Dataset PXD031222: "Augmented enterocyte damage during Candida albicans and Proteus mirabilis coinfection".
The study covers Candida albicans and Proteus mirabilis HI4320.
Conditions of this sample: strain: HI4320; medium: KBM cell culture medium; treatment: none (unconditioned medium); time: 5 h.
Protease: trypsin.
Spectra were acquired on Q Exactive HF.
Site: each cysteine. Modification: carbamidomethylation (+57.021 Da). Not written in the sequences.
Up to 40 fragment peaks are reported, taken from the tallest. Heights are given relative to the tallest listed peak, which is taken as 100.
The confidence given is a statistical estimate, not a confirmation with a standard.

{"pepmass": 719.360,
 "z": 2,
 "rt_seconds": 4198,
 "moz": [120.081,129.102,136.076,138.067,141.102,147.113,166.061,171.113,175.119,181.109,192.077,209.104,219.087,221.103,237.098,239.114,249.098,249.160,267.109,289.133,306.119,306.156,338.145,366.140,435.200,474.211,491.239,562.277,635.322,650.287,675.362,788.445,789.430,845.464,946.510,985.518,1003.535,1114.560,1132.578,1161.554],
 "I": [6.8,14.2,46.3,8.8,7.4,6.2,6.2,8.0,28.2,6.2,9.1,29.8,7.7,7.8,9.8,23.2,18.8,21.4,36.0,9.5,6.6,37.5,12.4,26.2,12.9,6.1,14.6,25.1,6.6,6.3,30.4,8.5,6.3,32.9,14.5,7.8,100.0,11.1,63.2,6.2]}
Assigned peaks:
175.119  y1
491.239  y5
562.277  y6
675.362  y7
788.445  y8
845.464  y9
946.510  y10
1003.535  y11
635.322  y13 2+
306.156  b3
435.200  b4
650.287  b7
1132.578  b13
289.133  y2-NH3
985.518  y11-H2O
474.211  b5-H2O
1114.560  b13-H2O
141.102  a2
171.113  internal GI
181.109  internal AH-CO
209.104  internal AH
239.114  internal HE-CO
249.098  internal HE-H2O
267.109  internal HE
338.145  internal AHE
Best match: PAHEGTGIIAGGAMR, good, 90%
Elemental formula: C60H100N20O19S; Monoisotopic mass: 1436.7194 Da; Matched intensity: 75%; Bond coverage: 11 of 14; Protein match: Small ribosomal subunit protein uS5 (rpsE, B4F1K1); Species: Proteus mirabilis; Observed mass: 1436.705 Da; Order not fixed by the main ion series: P1-A2, G11-A13